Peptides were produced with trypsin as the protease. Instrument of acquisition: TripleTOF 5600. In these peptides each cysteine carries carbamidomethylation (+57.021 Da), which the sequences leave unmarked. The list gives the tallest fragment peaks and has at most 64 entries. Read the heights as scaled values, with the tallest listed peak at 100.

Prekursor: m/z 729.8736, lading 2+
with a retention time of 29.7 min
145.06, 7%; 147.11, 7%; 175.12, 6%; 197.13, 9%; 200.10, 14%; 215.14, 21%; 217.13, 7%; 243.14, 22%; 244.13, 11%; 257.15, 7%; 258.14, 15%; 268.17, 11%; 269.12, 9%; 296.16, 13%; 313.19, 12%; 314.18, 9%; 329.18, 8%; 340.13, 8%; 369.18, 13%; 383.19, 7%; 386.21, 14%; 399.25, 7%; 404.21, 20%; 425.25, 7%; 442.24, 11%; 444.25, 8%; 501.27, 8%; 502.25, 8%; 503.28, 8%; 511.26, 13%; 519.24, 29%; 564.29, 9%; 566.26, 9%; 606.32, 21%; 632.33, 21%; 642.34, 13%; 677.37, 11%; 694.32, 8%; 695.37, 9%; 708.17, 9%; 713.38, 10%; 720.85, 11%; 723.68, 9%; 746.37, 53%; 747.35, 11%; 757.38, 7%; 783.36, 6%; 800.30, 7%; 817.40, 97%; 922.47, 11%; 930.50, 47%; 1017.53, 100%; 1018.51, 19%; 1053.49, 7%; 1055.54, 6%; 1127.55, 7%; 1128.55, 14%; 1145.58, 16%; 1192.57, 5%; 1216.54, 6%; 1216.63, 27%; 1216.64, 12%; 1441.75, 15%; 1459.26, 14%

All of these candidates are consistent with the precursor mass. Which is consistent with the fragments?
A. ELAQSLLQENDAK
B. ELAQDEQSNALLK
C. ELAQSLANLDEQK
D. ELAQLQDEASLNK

ELAQSLANLDEQK (C).

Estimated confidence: confident, 99%
Ions assigned:
- y1, 147.11
- internal-AQ, 200.10
- a2, 215.14
- b2, 243.14
- y2-NH3, 258.14
- b3-H2O, 296.16
- internal-LAQ, 313.19
- b3, 314.18
- y3-H2O, 386.21
- y3, 404.21
- b5-H2O, 511.26
- y4, 519.24
- y10-H2O++, 564.29
- y5, 632.33
- b6, 642.34
- b7-H2O, 695.37
- b7, 713.38
- y6, 746.37
- y7, 817.40
- y8, 930.50
- y9, 1017.53
- b10, 1055.54
- y10-H2O, 1127.55
- y10-NH3, 1128.55
- y10, 1145.58
- y11, 1216.63